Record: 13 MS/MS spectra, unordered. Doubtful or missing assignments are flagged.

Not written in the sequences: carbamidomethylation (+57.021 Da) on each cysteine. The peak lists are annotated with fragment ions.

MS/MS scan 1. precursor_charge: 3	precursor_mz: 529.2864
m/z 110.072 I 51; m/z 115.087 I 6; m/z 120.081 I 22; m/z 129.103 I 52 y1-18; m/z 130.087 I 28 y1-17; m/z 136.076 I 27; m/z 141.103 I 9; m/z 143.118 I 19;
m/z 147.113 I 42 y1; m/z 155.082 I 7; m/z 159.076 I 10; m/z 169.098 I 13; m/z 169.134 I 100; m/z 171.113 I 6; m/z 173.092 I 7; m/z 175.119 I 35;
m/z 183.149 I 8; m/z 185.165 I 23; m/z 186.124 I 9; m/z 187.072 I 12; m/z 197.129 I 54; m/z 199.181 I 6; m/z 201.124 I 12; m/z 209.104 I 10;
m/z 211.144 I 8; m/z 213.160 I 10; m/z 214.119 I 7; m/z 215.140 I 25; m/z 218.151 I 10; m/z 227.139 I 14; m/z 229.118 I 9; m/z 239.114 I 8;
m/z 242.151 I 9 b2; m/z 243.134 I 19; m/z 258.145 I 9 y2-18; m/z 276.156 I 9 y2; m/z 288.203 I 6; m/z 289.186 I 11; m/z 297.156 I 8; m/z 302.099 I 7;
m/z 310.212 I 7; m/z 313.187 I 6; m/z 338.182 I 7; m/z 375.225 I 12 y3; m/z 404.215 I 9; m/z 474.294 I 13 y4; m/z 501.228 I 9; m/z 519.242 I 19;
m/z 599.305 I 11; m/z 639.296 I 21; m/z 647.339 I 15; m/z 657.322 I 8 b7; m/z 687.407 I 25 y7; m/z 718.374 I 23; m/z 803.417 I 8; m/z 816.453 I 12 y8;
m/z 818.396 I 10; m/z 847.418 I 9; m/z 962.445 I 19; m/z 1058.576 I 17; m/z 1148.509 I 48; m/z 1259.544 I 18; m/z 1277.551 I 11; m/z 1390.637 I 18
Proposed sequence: QISVN(deam)GGLEGGVVVEK
Estimated confidence: 0.80
Could also be: Q(deam)ISVNGGLEGGVVVEK [0.10]

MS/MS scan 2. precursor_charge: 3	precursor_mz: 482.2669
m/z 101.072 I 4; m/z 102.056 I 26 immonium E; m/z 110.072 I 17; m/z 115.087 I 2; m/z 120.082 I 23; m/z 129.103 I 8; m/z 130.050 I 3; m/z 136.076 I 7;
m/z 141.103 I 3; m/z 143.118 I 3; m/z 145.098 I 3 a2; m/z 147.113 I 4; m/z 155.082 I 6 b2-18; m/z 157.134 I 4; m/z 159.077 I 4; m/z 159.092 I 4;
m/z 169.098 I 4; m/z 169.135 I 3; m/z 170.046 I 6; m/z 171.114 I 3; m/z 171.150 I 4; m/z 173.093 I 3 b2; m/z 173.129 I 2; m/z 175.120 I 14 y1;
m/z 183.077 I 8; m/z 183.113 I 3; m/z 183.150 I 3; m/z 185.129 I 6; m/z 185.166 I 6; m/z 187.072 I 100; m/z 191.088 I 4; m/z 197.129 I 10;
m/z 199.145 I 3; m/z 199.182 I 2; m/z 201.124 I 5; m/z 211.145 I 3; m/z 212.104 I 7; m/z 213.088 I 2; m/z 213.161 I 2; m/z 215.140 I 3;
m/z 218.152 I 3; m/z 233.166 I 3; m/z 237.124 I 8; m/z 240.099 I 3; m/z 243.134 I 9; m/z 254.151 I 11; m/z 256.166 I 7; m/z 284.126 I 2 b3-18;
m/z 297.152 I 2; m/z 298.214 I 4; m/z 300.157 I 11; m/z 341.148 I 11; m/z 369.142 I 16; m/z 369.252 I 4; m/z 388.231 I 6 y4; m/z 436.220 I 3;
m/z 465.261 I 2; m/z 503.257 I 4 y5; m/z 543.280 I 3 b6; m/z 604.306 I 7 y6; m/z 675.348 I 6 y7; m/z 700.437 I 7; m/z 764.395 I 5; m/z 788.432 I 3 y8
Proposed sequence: ATEVAAILATDAAAR picked at isotope +1
Estimated confidence: 0.90
Could also be: -

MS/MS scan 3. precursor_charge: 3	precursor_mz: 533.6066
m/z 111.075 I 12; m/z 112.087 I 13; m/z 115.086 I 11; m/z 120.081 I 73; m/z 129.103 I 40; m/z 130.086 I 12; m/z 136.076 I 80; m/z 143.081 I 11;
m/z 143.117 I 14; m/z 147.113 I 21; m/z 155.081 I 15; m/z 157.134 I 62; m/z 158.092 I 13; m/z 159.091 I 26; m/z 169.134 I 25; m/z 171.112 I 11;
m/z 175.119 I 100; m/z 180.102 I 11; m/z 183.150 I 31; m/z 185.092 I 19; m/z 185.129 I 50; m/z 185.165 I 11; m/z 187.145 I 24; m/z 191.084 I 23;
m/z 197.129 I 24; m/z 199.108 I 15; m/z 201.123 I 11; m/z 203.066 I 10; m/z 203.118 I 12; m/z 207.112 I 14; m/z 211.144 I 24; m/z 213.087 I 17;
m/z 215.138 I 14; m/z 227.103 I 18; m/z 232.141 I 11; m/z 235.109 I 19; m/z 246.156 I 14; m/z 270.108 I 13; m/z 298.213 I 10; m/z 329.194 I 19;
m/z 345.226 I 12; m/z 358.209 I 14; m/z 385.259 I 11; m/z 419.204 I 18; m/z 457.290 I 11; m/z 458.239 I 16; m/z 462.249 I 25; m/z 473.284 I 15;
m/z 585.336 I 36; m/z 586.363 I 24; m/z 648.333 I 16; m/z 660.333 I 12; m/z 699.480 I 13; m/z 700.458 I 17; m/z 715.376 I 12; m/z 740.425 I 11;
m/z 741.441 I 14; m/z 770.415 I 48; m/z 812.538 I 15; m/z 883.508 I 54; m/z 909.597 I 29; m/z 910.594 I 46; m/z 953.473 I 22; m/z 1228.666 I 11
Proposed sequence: unidentified

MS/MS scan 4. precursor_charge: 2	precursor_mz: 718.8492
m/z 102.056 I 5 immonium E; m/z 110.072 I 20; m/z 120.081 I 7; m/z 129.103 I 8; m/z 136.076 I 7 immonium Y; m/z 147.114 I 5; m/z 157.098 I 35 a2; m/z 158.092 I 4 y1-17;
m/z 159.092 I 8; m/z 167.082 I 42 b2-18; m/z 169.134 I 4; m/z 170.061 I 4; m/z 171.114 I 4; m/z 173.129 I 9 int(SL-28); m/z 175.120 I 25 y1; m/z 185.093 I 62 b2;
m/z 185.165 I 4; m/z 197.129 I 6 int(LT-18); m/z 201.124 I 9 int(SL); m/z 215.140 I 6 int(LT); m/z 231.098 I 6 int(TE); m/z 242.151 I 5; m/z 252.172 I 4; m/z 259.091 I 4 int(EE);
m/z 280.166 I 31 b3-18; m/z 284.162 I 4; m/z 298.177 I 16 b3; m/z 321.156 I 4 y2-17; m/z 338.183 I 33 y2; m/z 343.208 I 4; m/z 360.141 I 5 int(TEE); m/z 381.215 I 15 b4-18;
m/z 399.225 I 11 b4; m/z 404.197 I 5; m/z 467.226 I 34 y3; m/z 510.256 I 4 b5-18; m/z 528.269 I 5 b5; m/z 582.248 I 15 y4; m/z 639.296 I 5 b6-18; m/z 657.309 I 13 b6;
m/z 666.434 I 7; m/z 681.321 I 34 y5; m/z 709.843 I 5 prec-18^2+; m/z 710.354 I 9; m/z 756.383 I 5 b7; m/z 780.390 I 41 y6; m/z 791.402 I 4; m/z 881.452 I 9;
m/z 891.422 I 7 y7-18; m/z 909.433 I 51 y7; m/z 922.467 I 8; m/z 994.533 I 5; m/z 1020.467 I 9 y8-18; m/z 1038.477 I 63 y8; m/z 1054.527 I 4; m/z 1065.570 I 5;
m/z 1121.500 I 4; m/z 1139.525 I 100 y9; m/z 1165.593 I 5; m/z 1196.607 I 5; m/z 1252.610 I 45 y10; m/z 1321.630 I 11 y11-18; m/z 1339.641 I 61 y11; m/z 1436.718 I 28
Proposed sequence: PSLTEEVVDEYR
Estimated confidence: 0.99
Could also be: -

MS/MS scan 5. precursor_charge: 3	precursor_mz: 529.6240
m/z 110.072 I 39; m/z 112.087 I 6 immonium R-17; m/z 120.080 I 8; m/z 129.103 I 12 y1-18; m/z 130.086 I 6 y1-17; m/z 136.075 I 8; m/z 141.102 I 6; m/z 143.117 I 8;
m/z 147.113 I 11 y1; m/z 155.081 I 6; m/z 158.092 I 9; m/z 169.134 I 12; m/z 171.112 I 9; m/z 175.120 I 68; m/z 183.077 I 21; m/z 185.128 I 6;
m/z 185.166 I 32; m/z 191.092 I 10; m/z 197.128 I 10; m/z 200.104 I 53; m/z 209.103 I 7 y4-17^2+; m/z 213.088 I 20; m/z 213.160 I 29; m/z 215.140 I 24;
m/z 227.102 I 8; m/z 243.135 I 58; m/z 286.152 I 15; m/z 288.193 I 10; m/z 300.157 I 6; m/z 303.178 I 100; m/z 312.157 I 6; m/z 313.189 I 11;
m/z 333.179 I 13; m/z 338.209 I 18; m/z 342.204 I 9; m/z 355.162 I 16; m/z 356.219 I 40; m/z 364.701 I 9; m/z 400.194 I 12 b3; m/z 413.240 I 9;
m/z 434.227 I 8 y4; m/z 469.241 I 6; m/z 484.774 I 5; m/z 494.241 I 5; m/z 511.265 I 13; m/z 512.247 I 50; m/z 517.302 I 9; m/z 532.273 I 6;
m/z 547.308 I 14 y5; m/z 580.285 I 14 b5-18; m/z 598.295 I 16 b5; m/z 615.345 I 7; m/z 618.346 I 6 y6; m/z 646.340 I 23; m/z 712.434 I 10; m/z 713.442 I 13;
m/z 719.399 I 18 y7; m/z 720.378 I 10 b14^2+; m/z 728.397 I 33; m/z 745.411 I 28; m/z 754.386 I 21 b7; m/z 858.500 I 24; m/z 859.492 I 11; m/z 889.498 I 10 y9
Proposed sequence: RQDPTVGITALGTEK picked at isotope +1
Estimated confidence: 0.90
Could also be: -

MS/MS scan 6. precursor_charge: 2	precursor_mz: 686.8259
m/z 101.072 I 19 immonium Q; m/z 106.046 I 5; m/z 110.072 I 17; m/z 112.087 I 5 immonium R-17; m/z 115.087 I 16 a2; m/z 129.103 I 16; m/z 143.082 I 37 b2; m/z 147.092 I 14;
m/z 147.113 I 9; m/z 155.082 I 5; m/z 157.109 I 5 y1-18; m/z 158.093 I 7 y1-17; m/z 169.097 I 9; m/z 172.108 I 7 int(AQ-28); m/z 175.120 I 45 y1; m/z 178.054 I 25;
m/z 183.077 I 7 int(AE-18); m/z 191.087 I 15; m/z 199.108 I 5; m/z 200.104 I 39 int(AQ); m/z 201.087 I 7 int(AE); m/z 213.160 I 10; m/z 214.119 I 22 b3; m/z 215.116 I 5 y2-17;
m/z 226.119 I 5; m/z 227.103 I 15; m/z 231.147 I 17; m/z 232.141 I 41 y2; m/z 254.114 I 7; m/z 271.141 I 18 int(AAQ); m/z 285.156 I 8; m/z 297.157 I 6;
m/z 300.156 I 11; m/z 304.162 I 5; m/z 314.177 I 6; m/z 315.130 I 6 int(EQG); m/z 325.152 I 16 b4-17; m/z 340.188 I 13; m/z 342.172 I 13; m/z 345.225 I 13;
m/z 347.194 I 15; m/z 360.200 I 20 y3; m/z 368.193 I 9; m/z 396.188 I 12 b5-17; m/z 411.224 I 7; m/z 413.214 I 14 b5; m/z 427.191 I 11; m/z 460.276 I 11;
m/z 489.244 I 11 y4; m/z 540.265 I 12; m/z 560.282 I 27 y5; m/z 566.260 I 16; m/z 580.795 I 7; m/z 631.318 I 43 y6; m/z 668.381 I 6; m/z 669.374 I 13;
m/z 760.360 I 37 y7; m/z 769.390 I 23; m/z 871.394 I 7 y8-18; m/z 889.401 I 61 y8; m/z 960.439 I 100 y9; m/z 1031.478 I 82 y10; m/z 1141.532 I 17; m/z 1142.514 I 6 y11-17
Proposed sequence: AAAQAAEEAAEQGR
Estimated confidence: 0.99
Could also be: -

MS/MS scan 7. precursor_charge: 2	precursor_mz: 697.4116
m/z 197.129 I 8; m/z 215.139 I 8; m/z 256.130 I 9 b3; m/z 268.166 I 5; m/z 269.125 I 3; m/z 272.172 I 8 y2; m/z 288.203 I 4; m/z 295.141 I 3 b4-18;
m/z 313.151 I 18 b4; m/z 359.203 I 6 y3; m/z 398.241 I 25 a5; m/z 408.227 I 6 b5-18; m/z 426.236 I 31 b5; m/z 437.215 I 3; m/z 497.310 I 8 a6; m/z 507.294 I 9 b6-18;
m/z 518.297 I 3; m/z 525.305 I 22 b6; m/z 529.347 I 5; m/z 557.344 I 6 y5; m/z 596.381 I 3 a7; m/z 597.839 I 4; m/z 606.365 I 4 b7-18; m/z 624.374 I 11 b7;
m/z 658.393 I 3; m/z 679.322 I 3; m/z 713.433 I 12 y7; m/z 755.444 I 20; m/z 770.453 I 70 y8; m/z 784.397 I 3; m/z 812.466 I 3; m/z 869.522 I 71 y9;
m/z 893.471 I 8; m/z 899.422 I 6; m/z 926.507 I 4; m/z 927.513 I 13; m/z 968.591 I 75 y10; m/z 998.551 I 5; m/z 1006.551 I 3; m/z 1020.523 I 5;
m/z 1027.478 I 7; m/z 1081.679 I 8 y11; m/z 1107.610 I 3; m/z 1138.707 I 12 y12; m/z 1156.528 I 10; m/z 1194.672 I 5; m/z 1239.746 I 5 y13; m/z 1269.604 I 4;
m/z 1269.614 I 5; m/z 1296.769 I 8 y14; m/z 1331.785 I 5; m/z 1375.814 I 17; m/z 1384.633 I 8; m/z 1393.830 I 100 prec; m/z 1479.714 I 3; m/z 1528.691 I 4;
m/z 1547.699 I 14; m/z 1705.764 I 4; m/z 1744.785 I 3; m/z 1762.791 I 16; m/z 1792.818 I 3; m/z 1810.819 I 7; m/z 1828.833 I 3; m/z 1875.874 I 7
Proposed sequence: PGTGIVVGGVVVSPR
Estimated confidence: 0.99
Could also be: -

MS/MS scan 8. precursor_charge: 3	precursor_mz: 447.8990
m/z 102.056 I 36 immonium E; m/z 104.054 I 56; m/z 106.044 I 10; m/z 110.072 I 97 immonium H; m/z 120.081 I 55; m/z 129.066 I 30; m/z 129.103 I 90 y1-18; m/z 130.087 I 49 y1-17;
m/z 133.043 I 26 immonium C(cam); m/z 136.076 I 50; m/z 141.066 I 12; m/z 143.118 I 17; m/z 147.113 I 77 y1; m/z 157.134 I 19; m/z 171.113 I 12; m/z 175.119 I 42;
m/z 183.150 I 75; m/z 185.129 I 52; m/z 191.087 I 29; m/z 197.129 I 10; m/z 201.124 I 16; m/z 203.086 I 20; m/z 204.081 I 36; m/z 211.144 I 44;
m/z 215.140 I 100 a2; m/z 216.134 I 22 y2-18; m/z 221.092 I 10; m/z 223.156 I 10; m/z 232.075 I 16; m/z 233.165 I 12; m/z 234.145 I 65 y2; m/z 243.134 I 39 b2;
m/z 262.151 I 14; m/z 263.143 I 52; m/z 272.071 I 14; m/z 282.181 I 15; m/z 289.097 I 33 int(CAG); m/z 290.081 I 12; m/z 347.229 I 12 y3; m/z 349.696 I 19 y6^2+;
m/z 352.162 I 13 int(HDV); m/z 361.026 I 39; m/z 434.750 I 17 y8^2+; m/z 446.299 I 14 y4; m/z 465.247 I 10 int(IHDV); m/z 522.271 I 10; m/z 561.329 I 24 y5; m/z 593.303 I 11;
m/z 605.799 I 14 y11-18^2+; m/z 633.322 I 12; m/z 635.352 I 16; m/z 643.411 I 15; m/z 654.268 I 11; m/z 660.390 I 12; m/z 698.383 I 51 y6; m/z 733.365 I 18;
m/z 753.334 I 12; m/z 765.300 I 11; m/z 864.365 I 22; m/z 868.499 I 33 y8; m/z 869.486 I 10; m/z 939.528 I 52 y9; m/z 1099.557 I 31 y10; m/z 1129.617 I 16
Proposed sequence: LECAGIHDVLSK
Estimated confidence: 0.99
Could also be: -

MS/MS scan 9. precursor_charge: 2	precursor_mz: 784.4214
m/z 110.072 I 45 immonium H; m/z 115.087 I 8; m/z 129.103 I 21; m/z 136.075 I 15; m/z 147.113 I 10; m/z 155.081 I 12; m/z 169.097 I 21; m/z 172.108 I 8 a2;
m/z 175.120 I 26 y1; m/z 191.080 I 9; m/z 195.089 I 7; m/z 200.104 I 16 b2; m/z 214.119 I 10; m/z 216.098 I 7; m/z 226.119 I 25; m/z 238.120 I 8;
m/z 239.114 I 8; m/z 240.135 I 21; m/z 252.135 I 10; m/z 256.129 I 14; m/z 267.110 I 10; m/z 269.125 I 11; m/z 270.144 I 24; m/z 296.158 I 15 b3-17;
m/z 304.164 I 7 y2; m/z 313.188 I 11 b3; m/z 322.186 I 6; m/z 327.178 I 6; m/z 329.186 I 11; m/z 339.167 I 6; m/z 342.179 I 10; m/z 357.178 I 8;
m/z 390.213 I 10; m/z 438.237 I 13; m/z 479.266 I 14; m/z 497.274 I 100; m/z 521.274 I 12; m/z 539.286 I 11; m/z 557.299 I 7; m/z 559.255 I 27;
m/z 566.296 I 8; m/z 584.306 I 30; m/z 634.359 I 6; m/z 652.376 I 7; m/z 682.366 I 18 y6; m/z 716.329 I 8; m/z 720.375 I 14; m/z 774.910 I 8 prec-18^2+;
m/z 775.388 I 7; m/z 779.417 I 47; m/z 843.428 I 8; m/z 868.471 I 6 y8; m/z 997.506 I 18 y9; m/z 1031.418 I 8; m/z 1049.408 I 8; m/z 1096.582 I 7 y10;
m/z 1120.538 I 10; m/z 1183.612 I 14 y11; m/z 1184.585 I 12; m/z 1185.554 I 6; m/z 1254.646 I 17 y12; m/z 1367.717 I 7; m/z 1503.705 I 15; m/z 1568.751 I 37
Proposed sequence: QALASVESVHAVAER picked at isotope +1
Estimated confidence: 0.90
Could also be: -

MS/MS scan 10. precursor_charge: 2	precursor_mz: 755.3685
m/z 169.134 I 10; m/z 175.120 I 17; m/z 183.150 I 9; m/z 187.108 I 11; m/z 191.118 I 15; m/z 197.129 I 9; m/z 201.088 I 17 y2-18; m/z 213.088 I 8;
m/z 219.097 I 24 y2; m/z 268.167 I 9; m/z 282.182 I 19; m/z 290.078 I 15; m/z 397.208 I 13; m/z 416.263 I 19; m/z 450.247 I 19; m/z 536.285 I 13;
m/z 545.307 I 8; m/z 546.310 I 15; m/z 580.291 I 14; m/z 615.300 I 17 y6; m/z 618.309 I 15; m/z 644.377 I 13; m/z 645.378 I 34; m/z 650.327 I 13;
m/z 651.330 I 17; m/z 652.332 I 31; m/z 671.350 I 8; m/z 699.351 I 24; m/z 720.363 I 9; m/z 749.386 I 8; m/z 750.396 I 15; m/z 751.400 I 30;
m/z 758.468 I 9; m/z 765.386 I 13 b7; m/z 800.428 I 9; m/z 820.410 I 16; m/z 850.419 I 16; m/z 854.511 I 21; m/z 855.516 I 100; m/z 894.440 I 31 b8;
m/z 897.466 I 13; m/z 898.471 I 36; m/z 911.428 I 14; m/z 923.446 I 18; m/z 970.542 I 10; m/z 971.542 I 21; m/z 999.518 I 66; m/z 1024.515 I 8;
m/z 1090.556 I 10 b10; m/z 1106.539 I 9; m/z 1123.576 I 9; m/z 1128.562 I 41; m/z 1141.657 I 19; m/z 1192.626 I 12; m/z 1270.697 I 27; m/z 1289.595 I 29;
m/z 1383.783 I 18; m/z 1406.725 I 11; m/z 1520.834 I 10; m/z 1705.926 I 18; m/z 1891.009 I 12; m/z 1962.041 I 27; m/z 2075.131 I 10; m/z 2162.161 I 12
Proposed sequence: LYAAQFAEPVAEAE picked at isotope +1
Estimated confidence: 0.75
Could also be: -

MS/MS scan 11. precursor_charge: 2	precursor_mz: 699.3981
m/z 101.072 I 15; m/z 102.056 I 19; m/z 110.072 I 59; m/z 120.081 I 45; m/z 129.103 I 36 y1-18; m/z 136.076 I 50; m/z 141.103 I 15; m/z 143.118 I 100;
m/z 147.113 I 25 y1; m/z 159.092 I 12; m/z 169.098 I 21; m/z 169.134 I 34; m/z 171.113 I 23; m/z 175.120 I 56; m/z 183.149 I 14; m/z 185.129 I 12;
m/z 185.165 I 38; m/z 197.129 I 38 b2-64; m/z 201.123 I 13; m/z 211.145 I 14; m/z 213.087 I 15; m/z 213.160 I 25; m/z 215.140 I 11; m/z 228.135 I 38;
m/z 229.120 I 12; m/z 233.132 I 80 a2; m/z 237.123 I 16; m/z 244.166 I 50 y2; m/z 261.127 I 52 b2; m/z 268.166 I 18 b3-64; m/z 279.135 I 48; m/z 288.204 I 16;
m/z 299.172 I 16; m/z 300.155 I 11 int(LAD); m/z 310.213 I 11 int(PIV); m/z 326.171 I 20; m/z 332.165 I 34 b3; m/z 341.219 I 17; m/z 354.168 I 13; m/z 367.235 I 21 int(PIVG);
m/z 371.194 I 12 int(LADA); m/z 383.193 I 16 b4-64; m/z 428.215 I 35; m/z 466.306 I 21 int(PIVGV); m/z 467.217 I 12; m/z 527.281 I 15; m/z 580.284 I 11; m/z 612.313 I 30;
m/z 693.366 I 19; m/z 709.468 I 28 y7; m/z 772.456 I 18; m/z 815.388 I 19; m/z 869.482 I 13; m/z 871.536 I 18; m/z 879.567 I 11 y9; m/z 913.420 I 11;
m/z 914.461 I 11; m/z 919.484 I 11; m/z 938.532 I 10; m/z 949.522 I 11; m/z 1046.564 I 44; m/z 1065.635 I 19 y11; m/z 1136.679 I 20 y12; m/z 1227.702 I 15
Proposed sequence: M(ox)LADAGLPIVGVPK picked at isotope +1
Estimated confidence: 0.70
Could also be: -

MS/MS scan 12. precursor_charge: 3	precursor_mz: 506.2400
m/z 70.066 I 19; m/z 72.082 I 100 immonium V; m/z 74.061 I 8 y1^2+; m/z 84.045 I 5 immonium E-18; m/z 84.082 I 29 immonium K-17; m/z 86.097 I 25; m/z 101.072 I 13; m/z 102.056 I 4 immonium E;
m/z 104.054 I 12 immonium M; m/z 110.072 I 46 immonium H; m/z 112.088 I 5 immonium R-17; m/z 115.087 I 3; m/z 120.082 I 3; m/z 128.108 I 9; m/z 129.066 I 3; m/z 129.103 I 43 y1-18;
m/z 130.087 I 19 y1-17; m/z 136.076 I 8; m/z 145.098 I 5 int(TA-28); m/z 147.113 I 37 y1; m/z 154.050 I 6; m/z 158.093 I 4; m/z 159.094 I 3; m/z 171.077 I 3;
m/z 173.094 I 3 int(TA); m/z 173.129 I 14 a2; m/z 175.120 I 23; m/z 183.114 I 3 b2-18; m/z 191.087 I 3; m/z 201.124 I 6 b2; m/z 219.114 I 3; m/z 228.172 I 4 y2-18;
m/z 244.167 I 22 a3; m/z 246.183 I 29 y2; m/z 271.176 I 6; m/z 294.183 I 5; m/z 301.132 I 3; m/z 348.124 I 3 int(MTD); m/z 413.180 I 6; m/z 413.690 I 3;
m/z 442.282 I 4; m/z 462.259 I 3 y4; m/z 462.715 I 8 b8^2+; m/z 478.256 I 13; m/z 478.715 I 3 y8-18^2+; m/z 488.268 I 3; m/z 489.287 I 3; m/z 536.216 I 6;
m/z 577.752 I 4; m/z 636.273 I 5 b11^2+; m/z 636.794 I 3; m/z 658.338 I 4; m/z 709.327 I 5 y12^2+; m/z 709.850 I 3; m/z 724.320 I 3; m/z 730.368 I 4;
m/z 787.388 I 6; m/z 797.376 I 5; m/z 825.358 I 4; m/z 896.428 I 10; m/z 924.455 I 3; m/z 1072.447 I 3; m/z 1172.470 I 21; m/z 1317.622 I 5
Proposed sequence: VTADRDEHMTDVK
Estimated confidence: 0.99
Could also be: -

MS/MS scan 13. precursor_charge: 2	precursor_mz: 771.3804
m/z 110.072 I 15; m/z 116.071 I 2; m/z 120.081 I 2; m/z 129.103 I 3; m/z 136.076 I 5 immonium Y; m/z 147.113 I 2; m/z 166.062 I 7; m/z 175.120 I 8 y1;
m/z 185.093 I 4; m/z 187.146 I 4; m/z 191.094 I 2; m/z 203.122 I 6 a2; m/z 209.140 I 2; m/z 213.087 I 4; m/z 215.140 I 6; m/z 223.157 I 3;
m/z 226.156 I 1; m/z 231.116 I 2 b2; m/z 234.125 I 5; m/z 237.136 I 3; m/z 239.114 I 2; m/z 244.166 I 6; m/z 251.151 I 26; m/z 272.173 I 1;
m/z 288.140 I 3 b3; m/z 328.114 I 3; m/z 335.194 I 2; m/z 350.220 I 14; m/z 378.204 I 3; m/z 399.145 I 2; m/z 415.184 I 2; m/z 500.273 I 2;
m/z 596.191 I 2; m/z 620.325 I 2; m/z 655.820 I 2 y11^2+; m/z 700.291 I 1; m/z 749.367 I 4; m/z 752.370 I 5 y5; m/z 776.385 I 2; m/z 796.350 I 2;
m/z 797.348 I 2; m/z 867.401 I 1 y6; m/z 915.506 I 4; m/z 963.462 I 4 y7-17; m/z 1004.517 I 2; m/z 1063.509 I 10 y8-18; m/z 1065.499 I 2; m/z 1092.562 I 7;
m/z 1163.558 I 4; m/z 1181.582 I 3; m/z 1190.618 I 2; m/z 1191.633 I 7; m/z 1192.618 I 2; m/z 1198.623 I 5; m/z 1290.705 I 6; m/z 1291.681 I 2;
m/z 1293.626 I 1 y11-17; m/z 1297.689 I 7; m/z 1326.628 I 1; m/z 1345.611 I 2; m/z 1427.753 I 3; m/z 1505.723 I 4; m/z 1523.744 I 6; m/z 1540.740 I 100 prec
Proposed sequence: MVGATTLDEYRER picked at isotope +1
Estimated confidence: 0.55
Could also be: -

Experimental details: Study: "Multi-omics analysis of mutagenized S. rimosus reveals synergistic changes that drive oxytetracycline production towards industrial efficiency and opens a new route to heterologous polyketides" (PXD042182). The analysed material came from Streptomyces rimosus subsp. rimosus. Digested with trypsin. MS/MS acquired on Q Exactive HF. Peaks come from MaxQuant's processed lists, in which most multiply charged fragments are given as 1+.